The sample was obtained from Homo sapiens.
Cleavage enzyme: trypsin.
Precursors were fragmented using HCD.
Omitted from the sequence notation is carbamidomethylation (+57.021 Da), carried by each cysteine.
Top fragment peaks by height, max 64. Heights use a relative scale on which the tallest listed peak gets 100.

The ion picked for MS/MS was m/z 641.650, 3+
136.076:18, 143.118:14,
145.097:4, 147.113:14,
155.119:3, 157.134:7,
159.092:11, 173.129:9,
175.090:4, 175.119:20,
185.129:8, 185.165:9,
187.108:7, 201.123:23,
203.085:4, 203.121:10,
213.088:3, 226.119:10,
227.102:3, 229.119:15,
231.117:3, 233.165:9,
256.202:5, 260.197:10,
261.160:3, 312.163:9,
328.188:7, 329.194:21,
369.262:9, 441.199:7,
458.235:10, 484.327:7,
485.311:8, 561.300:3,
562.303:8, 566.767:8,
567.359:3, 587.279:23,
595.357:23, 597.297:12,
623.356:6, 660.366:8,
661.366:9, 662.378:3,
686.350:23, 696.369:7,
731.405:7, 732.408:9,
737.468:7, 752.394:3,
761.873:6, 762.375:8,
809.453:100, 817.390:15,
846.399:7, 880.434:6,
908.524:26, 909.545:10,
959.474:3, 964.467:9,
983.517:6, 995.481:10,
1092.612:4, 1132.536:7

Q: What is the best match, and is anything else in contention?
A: WTDKDSLLFMVEEPGR
How sure: very strong, 99%

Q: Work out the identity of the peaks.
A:
y1 175.119
y3 329.194
y4 458.235
y5 587.279
y6 686.350
y7 817.390
y8 964.467
b7 846.399
b8 959.474
y3-NH3 312.163
immonium W 159.092